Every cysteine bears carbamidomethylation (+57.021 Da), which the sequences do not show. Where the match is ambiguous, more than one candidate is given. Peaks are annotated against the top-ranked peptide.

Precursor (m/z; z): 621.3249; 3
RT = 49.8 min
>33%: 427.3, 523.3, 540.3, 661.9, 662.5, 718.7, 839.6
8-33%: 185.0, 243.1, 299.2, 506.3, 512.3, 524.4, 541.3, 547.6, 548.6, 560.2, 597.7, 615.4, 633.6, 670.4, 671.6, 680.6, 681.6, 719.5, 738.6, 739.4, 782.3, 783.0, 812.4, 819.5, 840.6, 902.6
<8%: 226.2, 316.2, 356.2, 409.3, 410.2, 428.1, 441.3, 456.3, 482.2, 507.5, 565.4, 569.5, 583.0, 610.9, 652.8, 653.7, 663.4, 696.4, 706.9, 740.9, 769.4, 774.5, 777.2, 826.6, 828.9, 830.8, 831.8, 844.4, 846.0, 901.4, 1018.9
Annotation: y5 at 565.4, y9^2 at 547.6, y11^2 at 633.6, y12^2 at 661.9, y13^2 at 718.7, y14^2 at 782.3, y15^2 at 839.6, y15^3 at 560.2, b2 at 185.0, b3 at 299.2, b4 at 427.3, b5 at 540.3, b8 at 769.4, b10^2 at 523.3, b16^2 at 844.4, a5 at 512.3, a7 at 670.4, prec-H2O^3 at 615.4, b4 iso1 at 428.1, b5 iso1 at 541.3
Peptide: AINQIGTAIYHDGFSVR (near certain)
Modifications: none
Monoisotopic mass: 1860.9482 Da
Measured neutral mass: 1860.953 Da
Residues the ladder does not order: A1-I2, T7-A8, I9-Y10, H11-D12, G13-V16

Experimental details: Source species: Cutibacterium granulosum DSM 20700. Digestion was done with trypsin. Data were collected with CID fragmentation on Orbitrap Fusion Lumos. Fragments were measured at unit resolution, so match them within 0.5 m/z.